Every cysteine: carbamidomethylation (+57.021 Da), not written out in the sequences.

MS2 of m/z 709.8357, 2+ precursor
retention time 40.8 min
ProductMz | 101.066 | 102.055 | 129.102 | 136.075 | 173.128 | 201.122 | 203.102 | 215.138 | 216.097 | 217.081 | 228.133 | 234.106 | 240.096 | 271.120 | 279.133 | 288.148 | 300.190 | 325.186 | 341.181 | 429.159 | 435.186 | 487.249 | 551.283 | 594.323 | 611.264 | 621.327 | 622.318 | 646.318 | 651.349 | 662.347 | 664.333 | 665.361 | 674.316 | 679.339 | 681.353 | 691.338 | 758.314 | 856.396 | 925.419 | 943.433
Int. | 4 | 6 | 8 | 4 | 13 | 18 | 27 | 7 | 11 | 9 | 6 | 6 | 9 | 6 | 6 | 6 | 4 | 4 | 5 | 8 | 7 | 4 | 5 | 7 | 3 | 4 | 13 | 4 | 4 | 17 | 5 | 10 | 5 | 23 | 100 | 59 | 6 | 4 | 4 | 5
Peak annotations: 102.06 is imm. E | 173.13 is a2 | 201.12 is b2 | 216.10 is y2-H2O | 217.08 is y2-NH3 | 234.11 is y2 | 300.19 is b3 | 856.40 is b8 | 925.42 is b9-H2O | 943.43 is b9
Interpretation: TVVQPTDDSLEQS (strong, 90%)
Mods: none
Chemical formula: C58H95N15O26
Calculated monoisotopic mass: 1417.6573 Da
Mass error: -0.3 ppm
Matched intensity: 18%
Cleavages seen: 5 of 12
Protein match: FERM domain-containing protein 8 (Frmd8, Q3UFK8)
Taxon: Mus musculus
Residues the ladder does not order: T1-V2, Q4-D8, L10-E11, Q12-S13

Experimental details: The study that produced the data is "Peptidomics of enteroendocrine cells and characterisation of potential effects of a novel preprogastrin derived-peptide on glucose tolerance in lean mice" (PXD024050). Sample from Mus musculus. Note that the peptides were measured with no protease digestion. These spectra were measured on Q Exactive.